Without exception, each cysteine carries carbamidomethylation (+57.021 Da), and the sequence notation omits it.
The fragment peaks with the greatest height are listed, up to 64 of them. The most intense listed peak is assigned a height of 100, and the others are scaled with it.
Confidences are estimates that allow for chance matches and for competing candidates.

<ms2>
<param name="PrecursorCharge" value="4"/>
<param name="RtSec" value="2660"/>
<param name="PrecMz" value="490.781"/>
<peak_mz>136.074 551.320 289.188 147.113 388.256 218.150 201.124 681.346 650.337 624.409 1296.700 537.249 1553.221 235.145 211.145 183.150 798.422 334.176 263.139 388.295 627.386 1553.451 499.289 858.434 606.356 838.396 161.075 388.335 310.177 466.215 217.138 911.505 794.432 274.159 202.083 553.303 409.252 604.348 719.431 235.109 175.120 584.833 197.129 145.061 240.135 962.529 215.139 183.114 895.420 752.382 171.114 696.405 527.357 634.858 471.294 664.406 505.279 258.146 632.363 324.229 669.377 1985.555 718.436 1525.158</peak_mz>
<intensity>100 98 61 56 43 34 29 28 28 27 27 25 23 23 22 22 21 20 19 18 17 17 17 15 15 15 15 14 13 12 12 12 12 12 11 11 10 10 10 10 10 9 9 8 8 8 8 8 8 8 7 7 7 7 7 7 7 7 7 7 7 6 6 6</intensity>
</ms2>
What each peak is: 147.11 y1 | 218.15 y2 | 289.19 y3 | 388.26 y4 | 551.32 y5 | 664.41 y6 | 499.29 b4 | 627.39 b5 | 1296.70 b11 | 201.12 y2-NH3 | 240.14 b2-NH3 | 471.29 a4 | 171.11 internal-IG | 183.15 internal-PL-CO | 211.15 internal-PL | 235.15 internal-YV-CO | 263.14 internal-YV | 324.23 internal-PLI | 334.18 internal-YVA | 136.07 Imm-Y
Best hit: KQEIKPLIGCELYVAAK
Posterior probability: 99%
Alternative assignments: none
PTMs: only the fixed ones
Theoretical neutral mass: 1959.0863 Da

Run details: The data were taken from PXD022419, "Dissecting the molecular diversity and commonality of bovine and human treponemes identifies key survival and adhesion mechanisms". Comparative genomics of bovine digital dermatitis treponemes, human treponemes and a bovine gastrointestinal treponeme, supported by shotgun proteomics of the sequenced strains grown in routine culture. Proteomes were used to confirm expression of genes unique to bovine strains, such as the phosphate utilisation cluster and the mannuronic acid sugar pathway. The proteins underwent trypsin digestion. MS instrument: Q Exactive.